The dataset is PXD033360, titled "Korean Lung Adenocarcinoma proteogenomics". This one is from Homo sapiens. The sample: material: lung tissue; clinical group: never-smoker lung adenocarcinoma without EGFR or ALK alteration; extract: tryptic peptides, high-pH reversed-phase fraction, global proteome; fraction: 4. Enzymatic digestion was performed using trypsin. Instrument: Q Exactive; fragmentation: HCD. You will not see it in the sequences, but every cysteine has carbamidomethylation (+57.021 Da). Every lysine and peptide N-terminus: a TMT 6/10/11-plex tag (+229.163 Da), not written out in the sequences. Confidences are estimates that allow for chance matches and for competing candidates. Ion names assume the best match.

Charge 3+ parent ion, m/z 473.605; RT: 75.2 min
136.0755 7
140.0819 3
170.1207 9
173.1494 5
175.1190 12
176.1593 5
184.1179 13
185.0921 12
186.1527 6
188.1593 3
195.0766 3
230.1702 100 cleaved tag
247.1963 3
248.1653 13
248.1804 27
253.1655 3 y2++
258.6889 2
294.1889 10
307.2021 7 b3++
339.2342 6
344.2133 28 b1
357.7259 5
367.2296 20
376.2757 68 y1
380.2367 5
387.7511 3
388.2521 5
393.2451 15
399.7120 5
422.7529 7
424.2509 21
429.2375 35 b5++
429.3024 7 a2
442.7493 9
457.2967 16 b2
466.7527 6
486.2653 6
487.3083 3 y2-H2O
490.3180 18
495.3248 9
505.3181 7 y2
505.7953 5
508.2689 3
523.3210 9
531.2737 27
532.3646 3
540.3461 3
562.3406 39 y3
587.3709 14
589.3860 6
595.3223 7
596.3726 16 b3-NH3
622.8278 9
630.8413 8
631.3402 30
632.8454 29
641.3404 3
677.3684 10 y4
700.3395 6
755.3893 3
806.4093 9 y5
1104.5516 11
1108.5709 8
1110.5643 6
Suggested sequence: NLREDGEK
Match confidence: firm, 99%
Other contenders: none in contention
Mods: only the fixed ones
Share of listed intensity explained: 43%
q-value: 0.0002
Neutral mass: 1417.793 Da
Stretches of unproven order: none